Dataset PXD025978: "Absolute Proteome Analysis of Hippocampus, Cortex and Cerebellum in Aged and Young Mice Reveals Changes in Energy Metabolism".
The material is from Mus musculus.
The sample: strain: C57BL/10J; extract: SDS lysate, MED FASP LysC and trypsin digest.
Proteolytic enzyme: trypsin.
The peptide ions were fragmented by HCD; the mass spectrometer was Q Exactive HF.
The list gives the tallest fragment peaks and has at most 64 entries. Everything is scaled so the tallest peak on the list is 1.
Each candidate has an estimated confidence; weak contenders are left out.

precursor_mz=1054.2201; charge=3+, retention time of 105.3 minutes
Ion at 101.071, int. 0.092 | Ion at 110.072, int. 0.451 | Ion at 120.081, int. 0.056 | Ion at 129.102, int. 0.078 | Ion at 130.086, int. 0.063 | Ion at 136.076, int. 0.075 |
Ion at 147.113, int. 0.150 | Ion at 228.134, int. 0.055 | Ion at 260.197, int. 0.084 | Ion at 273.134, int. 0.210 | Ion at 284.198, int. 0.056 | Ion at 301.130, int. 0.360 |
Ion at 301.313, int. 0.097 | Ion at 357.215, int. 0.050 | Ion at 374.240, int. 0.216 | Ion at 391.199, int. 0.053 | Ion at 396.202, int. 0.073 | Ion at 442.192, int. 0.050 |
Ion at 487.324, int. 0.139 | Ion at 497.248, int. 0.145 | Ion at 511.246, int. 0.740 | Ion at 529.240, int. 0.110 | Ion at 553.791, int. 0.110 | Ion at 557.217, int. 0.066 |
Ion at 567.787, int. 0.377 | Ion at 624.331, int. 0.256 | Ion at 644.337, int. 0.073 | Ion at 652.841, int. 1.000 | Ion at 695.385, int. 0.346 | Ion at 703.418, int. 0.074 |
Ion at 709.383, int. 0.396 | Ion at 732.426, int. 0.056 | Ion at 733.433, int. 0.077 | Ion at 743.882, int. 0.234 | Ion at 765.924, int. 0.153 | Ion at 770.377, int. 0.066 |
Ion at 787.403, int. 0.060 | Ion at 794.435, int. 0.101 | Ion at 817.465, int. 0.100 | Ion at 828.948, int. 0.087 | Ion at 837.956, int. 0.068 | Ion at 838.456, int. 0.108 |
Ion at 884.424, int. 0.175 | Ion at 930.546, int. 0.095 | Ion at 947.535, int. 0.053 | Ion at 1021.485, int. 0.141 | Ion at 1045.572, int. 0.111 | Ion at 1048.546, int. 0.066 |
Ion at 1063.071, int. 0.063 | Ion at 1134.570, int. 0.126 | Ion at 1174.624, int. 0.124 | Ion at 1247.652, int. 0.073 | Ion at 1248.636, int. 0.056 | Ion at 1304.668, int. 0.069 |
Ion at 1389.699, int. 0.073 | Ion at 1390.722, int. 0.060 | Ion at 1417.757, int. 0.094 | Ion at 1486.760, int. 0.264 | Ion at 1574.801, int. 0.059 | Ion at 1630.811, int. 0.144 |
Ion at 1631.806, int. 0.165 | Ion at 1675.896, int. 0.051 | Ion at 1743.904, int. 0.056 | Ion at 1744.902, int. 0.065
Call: HYLDQLNHILGILGSPSQEDLNCIINLK
Estimated confidence: 0.99
Modifications: none; Mass error: -0.1 ppm; Matched intensity: 86%; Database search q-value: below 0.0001; Protein: Mitogen-activated protein kinase 1 (Mapk1, P63085); Location: 230-257; Organism: Mus musculus; Observed mass: 3159.638 Da; Residues the ladder does not order: H1-Y2, L3-D4, Q5-L6, S17-Q18, C23-I24
What each peak is:
Ion at 101.071, int. 0.092 "imm(Q)" | Ion at 110.072, int. 0.451 "imm(H)" | Ion at 120.081, int. 0.056 "unassigned" | Ion at 129.102, int. 0.078 "y1-18" | Ion at 130.086, int. 0.063 "y1-17" | Ion at 136.076, int. 0.075 "imm(Y)" |
Ion at 147.113, int. 0.150 "y1" | Ion at 228.134, int. 0.055 "LN internal" | Ion at 260.197, int. 0.084 "y2" | Ion at 273.134, int. 0.210 "a2" | Ion at 284.198, int. 0.056 "ILG internal" | Ion at 301.130, int. 0.360 "b2" |
Ion at 301.313, int. 0.097 "unassigned" | Ion at 357.215, int. 0.050 "y3-17" | Ion at 374.240, int. 0.216 "y3" | Ion at 391.199, int. 0.053 "unassigned" | Ion at 396.202, int. 0.073 "b3-18" | Ion at 442.192, int. 0.050 "PSQE internal" |
Ion at 487.324, int. 0.139 "y4" | Ion at 497.248, int. 0.145 "unassigned" | Ion at 511.246, int. 0.740 "b8^2+" | Ion at 529.240, int. 0.110 "b4" | Ion at 553.791, int. 0.110 "unassigned" | Ion at 557.217, int. 0.066 "PSQED internal" |
Ion at 567.787, int. 0.377 "b9^2+" | Ion at 624.331, int. 0.256 "b10^2+" | Ion at 644.337, int. 0.073 "unassigned" | Ion at 652.841, int. 1.000 "b11^2+" | Ion at 695.385, int. 0.346 "unassigned" | Ion at 703.418, int. 0.074 "y6" |
Ion at 709.383, int. 0.396 "b12^2+" | Ion at 732.426, int. 0.056 "unassigned" | Ion at 733.433, int. 0.077 "unassigned" | Ion at 743.882, int. 0.234 "y13^2+" | Ion at 765.924, int. 0.153 "b13^2+" | Ion at 770.377, int. 0.066 "b6" |
Ion at 787.403, int. 0.060 "y14^2+" | Ion at 794.435, int. 0.101 "b14^2+" | Ion at 817.465, int. 0.100 "y7" | Ion at 828.948, int. 0.087 "b15-18^2+" | Ion at 837.956, int. 0.068 "b15^2+" | Ion at 838.456, int. 0.108 "b15^2+ isotope" |
Ion at 884.424, int. 0.175 "b7" | Ion at 930.546, int. 0.095 "y8" | Ion at 947.535, int. 0.053 "unassigned" | Ion at 1021.485, int. 0.141 "b8" | Ion at 1045.572, int. 0.111 "y9" | Ion at 1048.546, int. 0.066 "parent-17^3+" |
Ion at 1063.071, int. 0.063 "unassigned" | Ion at 1134.570, int. 0.126 "b9" | Ion at 1174.624, int. 0.124 "y10" | Ion at 1247.652, int. 0.073 "b10" | Ion at 1248.636, int. 0.056 "unassigned" | Ion at 1304.668, int. 0.069 "b11" |
Ion at 1389.699, int. 0.073 "y12" | Ion at 1390.722, int. 0.060 "unassigned" | Ion at 1417.757, int. 0.094 "b12" | Ion at 1486.760, int. 0.264 "y13" | Ion at 1574.801, int. 0.059 "unassigned" | Ion at 1630.811, int. 0.144 "y15" |
Ion at 1631.806, int. 0.165 "y15 isotope" | Ion at 1675.896, int. 0.051 "unassigned" | Ion at 1743.904, int. 0.056 "y16" | Ion at 1744.902, int. 0.065 "y16 isotope"